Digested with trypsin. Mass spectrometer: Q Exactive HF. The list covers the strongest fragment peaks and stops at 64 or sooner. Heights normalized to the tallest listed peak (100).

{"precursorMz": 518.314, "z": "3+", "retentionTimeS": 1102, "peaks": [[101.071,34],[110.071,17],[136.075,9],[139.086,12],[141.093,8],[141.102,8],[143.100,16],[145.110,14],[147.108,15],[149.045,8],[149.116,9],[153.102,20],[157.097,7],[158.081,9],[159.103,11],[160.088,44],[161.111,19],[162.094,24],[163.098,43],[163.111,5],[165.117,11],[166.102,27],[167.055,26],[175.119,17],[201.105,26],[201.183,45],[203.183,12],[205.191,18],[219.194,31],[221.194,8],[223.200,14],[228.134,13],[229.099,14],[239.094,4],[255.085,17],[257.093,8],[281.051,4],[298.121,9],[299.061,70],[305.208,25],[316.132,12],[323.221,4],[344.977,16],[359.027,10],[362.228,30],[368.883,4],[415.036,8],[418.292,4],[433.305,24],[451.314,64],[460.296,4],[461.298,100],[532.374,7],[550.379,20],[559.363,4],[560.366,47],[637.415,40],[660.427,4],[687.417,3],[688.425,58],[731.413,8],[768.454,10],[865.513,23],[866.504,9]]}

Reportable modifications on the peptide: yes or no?
The answer is yes: an iTRAQ 8-plex tag on the N-terminus and an iTRAQ 8-plex tag on K9.

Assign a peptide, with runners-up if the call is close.
[iTRAQ8plex]-GVVQPMSVK[iTRAQ8plex] [0.99]

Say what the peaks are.
101.071	Q immonium
298.121	int(PMS-H2O)
305.208	whole tag
316.132	int(PMS)
362.228	b1
433.305	a2
451.314	y1
461.298	b2
532.374	a3
550.379	y2
560.366	b3
637.415	y3
660.427	a4
688.425	b4
768.454	y4
865.513	y5

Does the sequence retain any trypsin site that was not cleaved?
No missed cleavages.

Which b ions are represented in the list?
b1, b2, b3 and b4.

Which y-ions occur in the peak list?
y1, y2, y3, y4 and y5.